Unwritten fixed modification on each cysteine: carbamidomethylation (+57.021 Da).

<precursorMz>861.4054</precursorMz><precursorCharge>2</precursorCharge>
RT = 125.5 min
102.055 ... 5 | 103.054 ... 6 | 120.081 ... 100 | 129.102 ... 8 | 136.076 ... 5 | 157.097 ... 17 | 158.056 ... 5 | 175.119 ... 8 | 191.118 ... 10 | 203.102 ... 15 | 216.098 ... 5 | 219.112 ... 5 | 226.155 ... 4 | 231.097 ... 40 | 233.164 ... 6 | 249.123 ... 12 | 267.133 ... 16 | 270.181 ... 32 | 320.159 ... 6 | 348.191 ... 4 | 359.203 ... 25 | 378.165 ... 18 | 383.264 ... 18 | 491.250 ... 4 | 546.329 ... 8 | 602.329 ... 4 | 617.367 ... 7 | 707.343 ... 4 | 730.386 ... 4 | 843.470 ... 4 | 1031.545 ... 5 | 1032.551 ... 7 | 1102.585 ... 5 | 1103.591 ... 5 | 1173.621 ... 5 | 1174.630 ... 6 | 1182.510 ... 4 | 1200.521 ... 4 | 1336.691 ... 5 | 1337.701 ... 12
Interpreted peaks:
267.133  y2
231.097  b2
378.165  b3
491.250  b4
1200.521  b10
102.055  y1-H2O
249.123  y2-H2O
320.159  y3-H2O
707.343  b6-H2O
1182.510  b10-H2O
203.102  a2
191.118  internal AF-CO
216.098  internal NT
219.112  internal AF
348.191  internal FLS
120.081  imm. F
Interpretation: TEFLSFMNTELAAFT (90%)
Formula: C79H116N16O25S; Calculated mass: 1720.8018 Da; Mass error: -3.2 ppm; Explained intensity: 54%; Bond coverage: 5 of 14; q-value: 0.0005; Protein match: Protein S100-A11 (S100A11, P31949); Residues: 37-51; Organism: Homo sapiens; Observed mass: 1720.796 Da; Peptide ends: one end was not made by the enzyme; Order taken from the database: T1-E2, S5-E10, L11-A13, F14-T15

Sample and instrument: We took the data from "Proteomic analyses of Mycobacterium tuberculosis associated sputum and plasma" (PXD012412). Organisms in this study: Mycobacterium tuberculosis and Homo sapiens. The sample: extract: FASP tryptic digest. Enzymatic digestion was performed using trypsin. Setup: Q Exactive, HCD.